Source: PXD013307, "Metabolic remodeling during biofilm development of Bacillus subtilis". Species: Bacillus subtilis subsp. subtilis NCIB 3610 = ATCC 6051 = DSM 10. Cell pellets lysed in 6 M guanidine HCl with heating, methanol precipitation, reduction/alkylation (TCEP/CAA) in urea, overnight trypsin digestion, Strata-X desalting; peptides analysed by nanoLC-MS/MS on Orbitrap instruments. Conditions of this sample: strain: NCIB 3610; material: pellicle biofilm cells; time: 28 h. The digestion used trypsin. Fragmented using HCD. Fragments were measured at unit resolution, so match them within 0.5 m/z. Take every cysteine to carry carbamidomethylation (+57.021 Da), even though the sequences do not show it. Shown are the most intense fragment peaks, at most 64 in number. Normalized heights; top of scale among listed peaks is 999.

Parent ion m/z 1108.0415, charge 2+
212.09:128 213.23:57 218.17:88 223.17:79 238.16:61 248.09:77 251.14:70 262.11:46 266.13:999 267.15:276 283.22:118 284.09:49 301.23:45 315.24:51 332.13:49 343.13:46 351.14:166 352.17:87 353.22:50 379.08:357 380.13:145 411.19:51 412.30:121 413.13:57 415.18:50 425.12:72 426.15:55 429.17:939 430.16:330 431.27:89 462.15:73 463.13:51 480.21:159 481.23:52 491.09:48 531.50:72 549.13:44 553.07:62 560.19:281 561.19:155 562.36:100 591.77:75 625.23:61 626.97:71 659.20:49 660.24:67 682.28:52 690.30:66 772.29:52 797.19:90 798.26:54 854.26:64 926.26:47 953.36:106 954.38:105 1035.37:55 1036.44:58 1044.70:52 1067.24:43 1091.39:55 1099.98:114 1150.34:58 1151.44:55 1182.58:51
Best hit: AGHITSDDGVLDFDIVMPNAK, very strong
Elemental formula: C96H151N25O33S | Theoretical neutral mass: 2214.0627 Da | Mass error: +2.6 ppm | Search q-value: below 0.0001 | Protein match: Organic hydroperoxide resistance protein OhrB (ohrB, P80242) | Protein positions: 15-35 | Taxon: Bacillus subtilis | Observed mass: 2214.068 Da
Explained peaks: y2 (218.17), a3 (238.16), b3-H2O (248.09), b3 (266.13), y3 (332.13), a4 (351.14), b4 (379.08), y4-H2O (411.19), y4 (429.17), y4 M+1 (430.16), b5-H2O (462.15), b5 (480.21), b5 M+1 (481.23), b6-H2O (549.13), y5 (560.19), y6 (659.20), b7 (682.28), y7 (772.29), b8 (797.19), b8 M+1 (798.26), b9 (854.26), b10 (953.36), p-NH3(2+) (1099.98)